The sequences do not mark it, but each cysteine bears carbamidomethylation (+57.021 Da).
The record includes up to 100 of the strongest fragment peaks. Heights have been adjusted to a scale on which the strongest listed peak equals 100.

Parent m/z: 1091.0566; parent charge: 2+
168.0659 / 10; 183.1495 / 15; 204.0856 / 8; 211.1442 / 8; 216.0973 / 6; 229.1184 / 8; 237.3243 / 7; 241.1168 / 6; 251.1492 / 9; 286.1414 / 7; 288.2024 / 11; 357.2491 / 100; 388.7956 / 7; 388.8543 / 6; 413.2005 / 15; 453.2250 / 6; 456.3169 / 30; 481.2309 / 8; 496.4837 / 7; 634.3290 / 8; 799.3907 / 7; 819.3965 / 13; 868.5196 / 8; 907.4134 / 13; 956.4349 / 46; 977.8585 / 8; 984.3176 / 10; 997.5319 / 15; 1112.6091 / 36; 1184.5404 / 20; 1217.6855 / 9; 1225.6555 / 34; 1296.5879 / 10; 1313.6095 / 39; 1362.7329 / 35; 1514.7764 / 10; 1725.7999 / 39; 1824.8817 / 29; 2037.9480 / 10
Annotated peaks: 357.2491 y3, 956.4349 b8, 1313.6095 b11, 1725.7999 b15, 1362.7329 y12, 1225.6555 y11, 456.3169 y4, 1824.8817 b16, 1184.5404 b10, 413.2005 int(PVTD), 183.1495 int(PL-CO), 819.3965 b7, 1296.5879 b11-NH3, 251.1492 int(LH), 211.1442 int(PL), 868.5196 y8, 229.1184 b2, 286.1414 b3
Candidate: VEGYEQLHLDEPVTDVPLK, highly likely, 90%
Formula: C98H153N23O33
Calculated monoisotopic mass: 2180.1001 Da
Share of listed intensity explained: 69%
Backbone bonds with an ion: 8 of 18
Order taken from the database: V1-E2, Y4-L7, L9-D10, P12-D15, P17-K19

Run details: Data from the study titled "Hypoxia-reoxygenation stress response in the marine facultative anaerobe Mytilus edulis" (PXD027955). Biological source: Mytilus edulis. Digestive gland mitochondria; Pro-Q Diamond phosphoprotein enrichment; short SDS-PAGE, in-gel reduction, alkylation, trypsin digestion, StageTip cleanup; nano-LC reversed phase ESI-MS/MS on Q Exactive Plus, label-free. Experimental condition: material: digestive gland mitochondria; extract: phosphoprotein enrichment; treatment: hypoxia-reoxygenation (10 min anoxia, 15 min reoxygenation). Protein cleavage by trypsin.